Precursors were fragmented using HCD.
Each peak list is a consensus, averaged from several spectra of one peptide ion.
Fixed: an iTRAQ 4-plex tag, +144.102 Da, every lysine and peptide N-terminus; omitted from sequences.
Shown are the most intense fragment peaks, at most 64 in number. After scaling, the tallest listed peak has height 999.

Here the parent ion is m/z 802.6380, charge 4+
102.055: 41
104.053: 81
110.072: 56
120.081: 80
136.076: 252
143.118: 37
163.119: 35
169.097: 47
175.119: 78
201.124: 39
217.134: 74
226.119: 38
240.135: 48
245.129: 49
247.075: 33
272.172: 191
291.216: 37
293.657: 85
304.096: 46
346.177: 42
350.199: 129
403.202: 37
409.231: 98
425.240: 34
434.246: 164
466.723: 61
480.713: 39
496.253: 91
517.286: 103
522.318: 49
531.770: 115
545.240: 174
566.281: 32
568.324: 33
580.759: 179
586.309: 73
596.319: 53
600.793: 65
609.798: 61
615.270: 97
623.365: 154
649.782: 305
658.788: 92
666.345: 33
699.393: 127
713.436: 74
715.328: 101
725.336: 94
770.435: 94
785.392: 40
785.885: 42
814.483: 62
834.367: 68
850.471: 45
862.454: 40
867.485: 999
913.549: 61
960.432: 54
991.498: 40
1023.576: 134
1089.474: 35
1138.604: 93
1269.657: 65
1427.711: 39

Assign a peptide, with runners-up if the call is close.
RTDS(ph)IYEASSLYGISAMDGVPFTLHPR (very likely, 95%)

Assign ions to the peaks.
102.06: imm E, 104.05: imm M, 110.07: imm H, 120.08: imm F, 136.08: imm Y, 175.12: y1, 201.12: internal-SL, 217.13: internal-PF-CO, 245.13: internal-PF, 247.08: internal-MD, 272.17: y2, 293.66: b4-H3PO4++, 304.10: internal-MDG, 346.18: internal-PFT, 350.20: b5-H3PO4++, 403.20: internal-ISAM, 409.23: y3, 425.24: y7-H2O++, 434.25: y7++, 496.25: b7-H3PO4++, 517.29: b3, 522.32: y4, 531.77: b8-H3PO4++, 545.24: b7++, 580.76: b8++, 586.31: b4-H3PO4, 596.32: internal-PFTLH, 615.27: b9-H2O++, 623.37: y5, 658.79: b10-H2O++, 699.39: b5-H3PO4, 715.33: b11-H2O++, 770.44: y6, 785.39: b13-H3PO4++, 785.89: b13-H3PO4++ iso1, 862.45: b6-H3PO4, 867.49: y7, 960.43: b6, 991.50: b7-H3PO4, 1023.58: y9, 1089.47: b7, 1138.60: y10, 1427.71: y13